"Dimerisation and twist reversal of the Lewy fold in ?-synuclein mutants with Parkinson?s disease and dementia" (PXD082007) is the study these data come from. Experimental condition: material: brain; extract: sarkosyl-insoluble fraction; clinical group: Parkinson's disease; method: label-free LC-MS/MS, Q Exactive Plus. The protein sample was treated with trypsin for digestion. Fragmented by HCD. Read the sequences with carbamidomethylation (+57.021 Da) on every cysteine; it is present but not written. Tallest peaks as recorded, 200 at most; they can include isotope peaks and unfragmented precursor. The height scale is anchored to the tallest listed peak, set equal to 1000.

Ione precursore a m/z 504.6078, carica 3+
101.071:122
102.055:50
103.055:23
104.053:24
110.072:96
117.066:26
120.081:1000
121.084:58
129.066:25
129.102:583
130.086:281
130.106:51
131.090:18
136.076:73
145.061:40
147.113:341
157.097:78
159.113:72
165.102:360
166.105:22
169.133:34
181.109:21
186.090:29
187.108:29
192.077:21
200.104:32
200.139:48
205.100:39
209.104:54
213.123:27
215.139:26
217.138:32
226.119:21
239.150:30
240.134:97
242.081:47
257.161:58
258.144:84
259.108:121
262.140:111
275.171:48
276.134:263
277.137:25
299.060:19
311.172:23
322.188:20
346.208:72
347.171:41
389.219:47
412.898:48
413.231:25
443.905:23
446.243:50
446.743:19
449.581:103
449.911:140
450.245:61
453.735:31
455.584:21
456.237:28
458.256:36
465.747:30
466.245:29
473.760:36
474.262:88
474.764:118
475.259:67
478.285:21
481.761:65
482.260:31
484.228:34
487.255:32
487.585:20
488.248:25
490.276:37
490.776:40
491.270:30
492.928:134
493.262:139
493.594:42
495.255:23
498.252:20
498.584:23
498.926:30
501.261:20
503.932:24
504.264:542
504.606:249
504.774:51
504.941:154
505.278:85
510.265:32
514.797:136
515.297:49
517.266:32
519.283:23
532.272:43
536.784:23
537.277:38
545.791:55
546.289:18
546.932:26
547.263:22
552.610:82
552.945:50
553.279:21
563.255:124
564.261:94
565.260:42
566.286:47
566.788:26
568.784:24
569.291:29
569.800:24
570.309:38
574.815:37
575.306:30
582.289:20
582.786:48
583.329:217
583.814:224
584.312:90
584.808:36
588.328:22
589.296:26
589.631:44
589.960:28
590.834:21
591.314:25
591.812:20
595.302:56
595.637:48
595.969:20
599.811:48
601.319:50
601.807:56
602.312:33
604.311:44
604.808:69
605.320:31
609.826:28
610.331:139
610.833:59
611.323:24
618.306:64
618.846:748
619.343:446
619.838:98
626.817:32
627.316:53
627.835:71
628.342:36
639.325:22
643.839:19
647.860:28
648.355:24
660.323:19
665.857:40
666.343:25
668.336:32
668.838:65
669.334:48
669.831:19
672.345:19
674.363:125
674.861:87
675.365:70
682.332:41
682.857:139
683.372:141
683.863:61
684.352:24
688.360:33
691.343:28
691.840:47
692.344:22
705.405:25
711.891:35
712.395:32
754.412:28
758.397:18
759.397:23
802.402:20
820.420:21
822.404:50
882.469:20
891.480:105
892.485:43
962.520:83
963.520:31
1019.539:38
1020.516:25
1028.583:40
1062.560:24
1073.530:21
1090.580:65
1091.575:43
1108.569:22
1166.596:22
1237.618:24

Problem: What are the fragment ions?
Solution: 147.113 = y1, 275.171 = y2, 346.208 = y3, 475.259 = y4, 532.272 = y5, 660.323 = y6, 759.397 = y7, 458.256 = y8²⁺, 1028.583 = y9, 514.797 = y9²⁺, 583.329 = y10²⁺, 389.219 = y10³⁺, 618.846 = y11²⁺, 412.898 = y11³⁺, 455.584 = y12³⁺, 276.134 = b2, 347.171 = b3, 484.228 = b4, 490.776 = b8²⁺, 519.283 = b9²⁺, 1166.596 = b10, 583.814 = b10²⁺, 129.102 = y1-H2O, 130.086 = y1-NH3, 257.161 = y2-H2O, 258.144 = y2-NH3, 574.815 = y10-NH3²⁺, 674.363 = y12-NH3²⁺, 259.108 = b2-NH3, 962.520 = b8-H2O, 481.761 = b8-H2O²⁺, 1019.539 = b9-H2O, 610.331 = b11-H2O²⁺, 456.237 = a4, 498.926 = parent-NH3³⁺, 504.606 = parent³⁺, 181.109 = int. AH-CO, 200.104 = int. QA, 209.104 = int. AH, 322.188 = int. AHI, 450.245 = int. QAHI, 101.071 = immonium Q, 102.055 = immonium E, 110.072 = immonium H, 120.081 = immonium F, 121.084 = immonium F iso1, 130.106 = y1-H2O iso1, 131.090 = y1-NH3 iso1, 277.137 = b2 iso1, 413.231 = y11³⁺ iso1, 482.260 = b8-H2O²⁺ iso1, 504.941 = parent³⁺ iso1, 505.278 = parent³⁺ iso2, 515.297 = y9²⁺ iso1, 584.312 = b10²⁺ iso1, 584.808 = b10²⁺ iso2, 610.833 = b11-H2O²⁺ iso1, 619.343 = y11²⁺ iso1, 674.861 = y12-NH3²⁺ iso1, 675.365 = y12-NH3²⁺ iso2, 963.520 = b8-H2O iso1

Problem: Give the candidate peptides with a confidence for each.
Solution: FQAHIRVQGEAQK (99%)